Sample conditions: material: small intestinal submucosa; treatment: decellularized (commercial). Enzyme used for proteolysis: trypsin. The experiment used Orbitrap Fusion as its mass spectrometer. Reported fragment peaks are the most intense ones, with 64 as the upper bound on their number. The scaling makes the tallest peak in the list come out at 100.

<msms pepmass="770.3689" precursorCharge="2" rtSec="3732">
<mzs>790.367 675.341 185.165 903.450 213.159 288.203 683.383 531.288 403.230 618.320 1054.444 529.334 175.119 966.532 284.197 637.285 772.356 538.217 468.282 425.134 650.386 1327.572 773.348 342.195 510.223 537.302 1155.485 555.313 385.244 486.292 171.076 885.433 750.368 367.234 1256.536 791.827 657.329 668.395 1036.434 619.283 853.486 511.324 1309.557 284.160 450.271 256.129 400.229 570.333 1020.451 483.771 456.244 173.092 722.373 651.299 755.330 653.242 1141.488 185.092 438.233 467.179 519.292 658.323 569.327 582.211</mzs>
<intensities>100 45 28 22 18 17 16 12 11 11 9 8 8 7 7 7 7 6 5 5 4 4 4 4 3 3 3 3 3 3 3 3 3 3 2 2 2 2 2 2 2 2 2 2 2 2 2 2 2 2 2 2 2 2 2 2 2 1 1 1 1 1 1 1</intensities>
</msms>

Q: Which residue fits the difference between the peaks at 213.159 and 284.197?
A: Gap: 71.038 | Match: alanine (A) | Residue mass: 71.037

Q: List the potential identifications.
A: VIATTC(+47.98)LDGSQDLR
Reliability: good, 90%
Could also be: none in contention

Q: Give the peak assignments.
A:
- internal AT, 173.092
- y1, 175.119
- a2, 185.165
- b2, 213.159
- b3, 284.197
- y2, 288.203
- b4-H2O, 367.234
- b4, 385.244
- y3, 403.230
- internal ATTC(+47.98), 425.134
- internal TTC(+47.98)L, 467.179
- b5-H2O, 468.282
- b5, 486.292
- y4, 531.288
- y5, 618.320
- b6, 637.285
- y6-H2O, 657.329
- y6, 675.341
- a7, 722.373
- b7, 750.368
- y7-H2O, 772.356
- y7-NH3, 773.348
- y7, 790.367
- y8-H2O, 885.433
- y8, 903.450
- y9-H2O, 1036.434
- y9, 1054.444
- y10, 1155.485
- y11, 1256.536
- y12-H2O, 1309.557
- y12, 1327.572

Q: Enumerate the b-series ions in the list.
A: b2, b3, b4, b5, b6 and b7.

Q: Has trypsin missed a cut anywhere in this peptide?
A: No, none.